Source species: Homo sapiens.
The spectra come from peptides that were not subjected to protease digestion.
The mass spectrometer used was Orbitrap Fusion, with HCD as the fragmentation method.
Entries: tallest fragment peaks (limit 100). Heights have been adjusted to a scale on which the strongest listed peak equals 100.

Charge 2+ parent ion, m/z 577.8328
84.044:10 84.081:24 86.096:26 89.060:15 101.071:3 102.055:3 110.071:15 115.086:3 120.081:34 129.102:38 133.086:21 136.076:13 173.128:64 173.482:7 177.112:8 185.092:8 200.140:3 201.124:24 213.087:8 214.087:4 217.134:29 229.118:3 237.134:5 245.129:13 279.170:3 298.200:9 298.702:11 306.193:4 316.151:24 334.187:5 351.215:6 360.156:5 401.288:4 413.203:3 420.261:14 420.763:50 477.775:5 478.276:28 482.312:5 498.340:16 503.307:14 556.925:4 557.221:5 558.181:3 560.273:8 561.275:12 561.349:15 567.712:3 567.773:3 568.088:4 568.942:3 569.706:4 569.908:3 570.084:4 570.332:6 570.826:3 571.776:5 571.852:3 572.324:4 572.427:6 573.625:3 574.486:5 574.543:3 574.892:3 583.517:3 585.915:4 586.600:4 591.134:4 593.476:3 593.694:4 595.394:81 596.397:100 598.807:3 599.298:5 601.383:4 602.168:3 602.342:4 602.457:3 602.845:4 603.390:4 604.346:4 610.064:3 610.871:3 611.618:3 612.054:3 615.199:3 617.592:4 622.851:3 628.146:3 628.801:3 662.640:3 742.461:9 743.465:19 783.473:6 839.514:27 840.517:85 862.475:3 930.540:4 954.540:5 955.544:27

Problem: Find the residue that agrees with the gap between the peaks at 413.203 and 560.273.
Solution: That is a gap of 147.070, so it matches phenylalanine (F) (residue mass 147.068).

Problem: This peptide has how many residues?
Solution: A total of 10 residues.

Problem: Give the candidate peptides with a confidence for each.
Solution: SLDPFPPRIL
Est. probability: 99%

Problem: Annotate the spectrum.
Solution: imm L/I (86.096), imm F (120.081), a2 (173.128), b2 (201.124), y5++ (298.200), b3 (316.151), internal PPR (351.215), internal DPF (360.156), y3 (401.288), b4 (413.203), y7++ (420.261), y8++ (477.775), y4 (498.340), b5 (560.273), y5 (595.394), y6 (742.461), y7 (839.514), y8 (954.540)

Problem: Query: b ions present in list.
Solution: b2, b3, b4 and b5.

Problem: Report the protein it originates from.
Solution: Ataxin-2-like protein (ATXN2L, Q8WWM7), residues 563 to 572.

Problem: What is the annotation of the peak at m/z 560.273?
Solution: Peak m/z 560.273 -> b5: the first 5 residues (SLDPF), charge 1+.